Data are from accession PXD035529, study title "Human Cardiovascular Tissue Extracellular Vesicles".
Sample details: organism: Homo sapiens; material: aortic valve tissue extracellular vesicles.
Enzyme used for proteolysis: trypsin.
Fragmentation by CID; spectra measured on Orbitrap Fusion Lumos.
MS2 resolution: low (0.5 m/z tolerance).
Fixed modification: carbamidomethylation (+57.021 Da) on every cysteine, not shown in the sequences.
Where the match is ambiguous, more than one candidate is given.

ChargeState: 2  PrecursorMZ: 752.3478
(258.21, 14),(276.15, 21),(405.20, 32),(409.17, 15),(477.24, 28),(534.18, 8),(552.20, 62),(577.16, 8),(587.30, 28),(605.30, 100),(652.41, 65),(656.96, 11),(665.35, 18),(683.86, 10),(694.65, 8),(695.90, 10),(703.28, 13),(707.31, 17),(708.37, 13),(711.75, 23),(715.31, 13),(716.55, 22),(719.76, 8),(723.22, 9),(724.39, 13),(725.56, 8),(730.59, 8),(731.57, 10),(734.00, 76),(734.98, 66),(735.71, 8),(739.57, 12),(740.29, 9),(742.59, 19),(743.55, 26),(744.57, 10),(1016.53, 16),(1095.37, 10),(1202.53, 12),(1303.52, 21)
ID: SITGEEM(diox)SDIYVK
Certainty: fairly high
Monoisotopic mass: 1502.6810 Da; Backbone bonds with an ion: 5 of 12; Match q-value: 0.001; Organism: Homo sapiens; Neutral mass: 1502.681 Da
Fragment matches: 409.17 y3 | 724.39 y6 | 1016.53 y8 | 1202.53 y10 | 1303.52 y11 | 652.41 y11^2 | 1095.37 b10 | 707.31 y6-NH3 | 743.55 parent-H2O^2